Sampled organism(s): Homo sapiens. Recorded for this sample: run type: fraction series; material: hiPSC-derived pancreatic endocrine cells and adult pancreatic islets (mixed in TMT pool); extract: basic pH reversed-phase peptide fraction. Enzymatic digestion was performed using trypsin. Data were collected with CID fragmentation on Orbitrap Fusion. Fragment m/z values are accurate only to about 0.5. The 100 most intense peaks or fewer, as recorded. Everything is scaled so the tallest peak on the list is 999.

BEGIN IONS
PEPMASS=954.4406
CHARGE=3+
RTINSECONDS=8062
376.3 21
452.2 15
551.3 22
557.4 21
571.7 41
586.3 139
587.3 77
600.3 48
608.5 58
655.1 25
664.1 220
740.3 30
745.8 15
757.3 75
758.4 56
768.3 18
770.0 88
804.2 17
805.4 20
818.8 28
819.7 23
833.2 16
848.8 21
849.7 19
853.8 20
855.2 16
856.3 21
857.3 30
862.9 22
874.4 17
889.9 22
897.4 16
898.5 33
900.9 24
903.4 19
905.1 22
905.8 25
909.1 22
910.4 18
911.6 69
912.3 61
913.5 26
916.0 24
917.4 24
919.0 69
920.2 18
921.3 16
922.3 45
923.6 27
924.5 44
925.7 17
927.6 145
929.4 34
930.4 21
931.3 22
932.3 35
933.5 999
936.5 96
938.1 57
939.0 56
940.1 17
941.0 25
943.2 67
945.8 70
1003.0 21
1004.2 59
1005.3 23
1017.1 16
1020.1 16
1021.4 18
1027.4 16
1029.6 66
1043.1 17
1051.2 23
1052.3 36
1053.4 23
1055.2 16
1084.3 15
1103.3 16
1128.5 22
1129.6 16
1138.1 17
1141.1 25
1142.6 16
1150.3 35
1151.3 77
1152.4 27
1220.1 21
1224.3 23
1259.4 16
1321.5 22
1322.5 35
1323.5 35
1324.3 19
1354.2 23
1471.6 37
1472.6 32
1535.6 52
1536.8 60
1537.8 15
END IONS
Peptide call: (+229.16)-LEFAQDAHGQPDVSAFDFTSM(+15.99)M(+15.99)R
Posterior probability: 99%
Modifications: a TMT 6/10/11-plex tag on the N-terminus, oxidation on M21 and oxidation on M22; Molecular formula: C121[13C]4H186N31[15N]O41S2; Mass error: +0.0 ppm; Share of listed intensity explained: 35%; Cleavages seen: 8 of 22; Measured neutral mass: 2860.300 Da
Peaks accounted for: 1224.3 = y10 | 1535.6 = y13 | 929.4 = y16++ | 933.5 = b6 | 664.1 = b10++ | 770.0 = b12++ | 862.9 = b14++ | 898.5 = b15++ | 1029.6 = b17++ | 1536.8 = y13 M+1